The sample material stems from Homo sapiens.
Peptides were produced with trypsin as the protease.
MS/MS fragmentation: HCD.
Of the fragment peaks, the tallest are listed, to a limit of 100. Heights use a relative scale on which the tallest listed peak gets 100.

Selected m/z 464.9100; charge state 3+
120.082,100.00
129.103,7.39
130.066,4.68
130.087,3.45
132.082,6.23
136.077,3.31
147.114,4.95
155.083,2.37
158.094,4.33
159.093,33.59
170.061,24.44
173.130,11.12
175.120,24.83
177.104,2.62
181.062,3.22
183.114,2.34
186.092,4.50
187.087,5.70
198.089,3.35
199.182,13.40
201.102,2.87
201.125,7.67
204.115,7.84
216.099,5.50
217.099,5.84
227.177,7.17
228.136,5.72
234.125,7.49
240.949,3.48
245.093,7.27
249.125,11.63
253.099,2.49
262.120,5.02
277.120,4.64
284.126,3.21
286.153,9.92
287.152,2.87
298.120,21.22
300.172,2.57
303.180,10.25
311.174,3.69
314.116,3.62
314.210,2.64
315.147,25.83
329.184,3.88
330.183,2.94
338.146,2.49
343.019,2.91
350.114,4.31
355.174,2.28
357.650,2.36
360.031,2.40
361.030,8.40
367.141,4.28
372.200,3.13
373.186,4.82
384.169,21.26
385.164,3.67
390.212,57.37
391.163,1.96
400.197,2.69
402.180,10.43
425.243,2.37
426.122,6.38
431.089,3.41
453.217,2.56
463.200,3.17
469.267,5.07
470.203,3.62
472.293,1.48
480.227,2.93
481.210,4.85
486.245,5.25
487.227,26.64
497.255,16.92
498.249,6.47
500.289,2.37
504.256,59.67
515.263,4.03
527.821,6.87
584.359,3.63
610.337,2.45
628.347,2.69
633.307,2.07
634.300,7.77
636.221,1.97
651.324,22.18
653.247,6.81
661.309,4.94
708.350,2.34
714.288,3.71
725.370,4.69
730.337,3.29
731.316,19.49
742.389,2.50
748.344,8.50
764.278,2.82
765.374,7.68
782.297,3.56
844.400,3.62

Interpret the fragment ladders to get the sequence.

Precursor (3+) at m/z 464.9100: neutral mass 1391.708 Da.

y series, C-terminal residue first, counted from water plus a proton (19.018):
y1 175.120: +156.102 = R
y2 303.180: +128.060 = Q
y3 390.212: +87.032 = S
y4 504.256: +114.044 = N
y5 651.324: +147.068 = F
y6 765.374: +114.050 = N
MH+ - last y ion: 627.34 = an unassigned stretch

The b series is read from the N-terminus and starts from a proton (1.007):
b2 315.147: +314.140 = a gap, perhaps Q + W
b3 402.180: +87.033 = S
b4 515.263: +113.083 = L/I
b5 628.347: +113.084 = L/I
b6 742.389: +114.042 = N

These steps get as far as <314.140>SLLNFNSQR, leaving the gaps open. Read L as L or I.

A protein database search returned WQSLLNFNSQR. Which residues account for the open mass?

Gap 314.140 -> WQ (314.138)
The peptide's calculated mass is 1391.695 Da.

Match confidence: 0.99
Fragment ions: 175.120 [y1]; 303.180 [y2]; 390.212 [y3]; 504.256 [y4]; 651.324 [y5]; 765.374 [y6]; 315.147 [b2]; 402.180 [b3]; 515.263 [b4]; 628.347 [b5]; 742.389 [b6]; 158.094 [y1-NH3]; 286.153 [y2-NH3]; 372.200 [y3-H2O]; 373.186 [y3-NH3]; 486.245 [y4-H2O]; 487.227 [y4-NH3]; 634.300 [y5-NH3]; 748.344 [y6-NH3]; 298.120 [b2-NH3]; 384.169 [b3-H2O]; 497.255 [b4-H2O]; 610.337 [b5-H2O]; 725.370 [b6-NH3]; 287.152 [a2]; 173.130 [internal SL-CO]; 183.114 [internal SL-H2O]; 198.089 [internal QS-H2O]; 199.182 [internal LL-CO]; 201.125 [internal SL]; 216.099 [internal QS]; 227.177 [internal LL]; 228.136 [internal LN]; 234.125 [internal NF-CO]; 262.120 [internal NF]; 311.174 [internal QSL-H2O]; 314.210 [internal SLL]; 329.184 [internal QSL]; 463.200 [internal NFNS]; 120.082 [F immonium]; 159.093 [W immonium]